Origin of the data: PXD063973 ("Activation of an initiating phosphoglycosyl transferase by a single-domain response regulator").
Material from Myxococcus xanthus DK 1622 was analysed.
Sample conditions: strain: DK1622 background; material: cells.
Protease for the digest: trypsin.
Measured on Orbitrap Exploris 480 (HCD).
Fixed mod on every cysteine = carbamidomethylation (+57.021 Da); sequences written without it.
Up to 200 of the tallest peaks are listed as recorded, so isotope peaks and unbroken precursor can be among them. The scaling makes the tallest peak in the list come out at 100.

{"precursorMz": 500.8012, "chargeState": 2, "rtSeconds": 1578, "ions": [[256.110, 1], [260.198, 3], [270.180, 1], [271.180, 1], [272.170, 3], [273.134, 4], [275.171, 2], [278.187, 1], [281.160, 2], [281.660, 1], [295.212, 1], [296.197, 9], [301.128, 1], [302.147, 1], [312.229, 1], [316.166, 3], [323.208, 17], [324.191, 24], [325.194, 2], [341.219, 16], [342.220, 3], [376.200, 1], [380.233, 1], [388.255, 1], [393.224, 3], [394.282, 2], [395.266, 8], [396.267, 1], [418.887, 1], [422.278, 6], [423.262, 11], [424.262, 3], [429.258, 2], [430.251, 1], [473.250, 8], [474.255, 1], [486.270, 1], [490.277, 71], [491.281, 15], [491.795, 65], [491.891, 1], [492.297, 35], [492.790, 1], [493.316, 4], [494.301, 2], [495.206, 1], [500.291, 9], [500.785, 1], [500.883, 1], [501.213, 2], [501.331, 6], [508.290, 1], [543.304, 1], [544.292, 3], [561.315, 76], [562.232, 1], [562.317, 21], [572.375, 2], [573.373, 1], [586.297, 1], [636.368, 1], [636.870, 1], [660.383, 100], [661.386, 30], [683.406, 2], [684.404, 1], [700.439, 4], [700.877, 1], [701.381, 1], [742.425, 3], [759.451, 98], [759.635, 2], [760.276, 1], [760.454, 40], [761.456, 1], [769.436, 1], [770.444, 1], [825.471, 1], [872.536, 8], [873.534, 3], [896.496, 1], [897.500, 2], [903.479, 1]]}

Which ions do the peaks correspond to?
int(VVA) at 270.180 | y(5)++ at 281.160 | y(5)++ isotope at 281.660 | int(LVV) at 312.229 | int(APF) at 316.166 | b(3)-H2O+ at 323.208 | b(3)-NH3+ at 324.191 | b(3)-NH3+ isotope at 325.194 | b(3)+ at 341.219 | b(3)+ isotope at 342.220 | y(3)-NH3+ at 376.200 | y(7)++ at 380.233 | y(3)+ at 393.224 | b(4)-H2O+ at 422.278 | b(4)-NH3+ at 423.262 | b(4)-NH3+ isotope at 424.262 | y(4)-NH3+ at 473.250 | y(4)-NH3+ isotope at 474.255 | y(4)+ at 490.277 | y(4)+ isotope at 491.281 | precursor-H2O++ at 491.795 | precursor-H2O++ isotope at 492.297 | b(5)-H2O+ at 493.316 | b(5)-NH3+ at 494.301 | y(5)-NH3+ at 544.292 | y(5)+ at 561.315 | y(5)+ isotope at 562.317 | y(6)+ at 660.383 | y(6)+ isotope at 661.386 | y(7)-NH3+ at 742.425 | y(7)+ at 759.451 | y(7)+ isotope at 760.454 | y(7)+ 2nd isotope at 761.456 | y(8)+ at 872.536 | y(8)+ isotope at 873.534

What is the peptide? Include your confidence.
QLVVAPFAR - 99%
Further peaks fit a co-eluting peptide: NWQALIAGK, 2+, precursor 500.78. Ions: y(3)+ at 275.171 | b(2)+ at 301.128 | y(4)+ at 388.255 | y(6)+ at 572.375 | y(7)+ at 700.439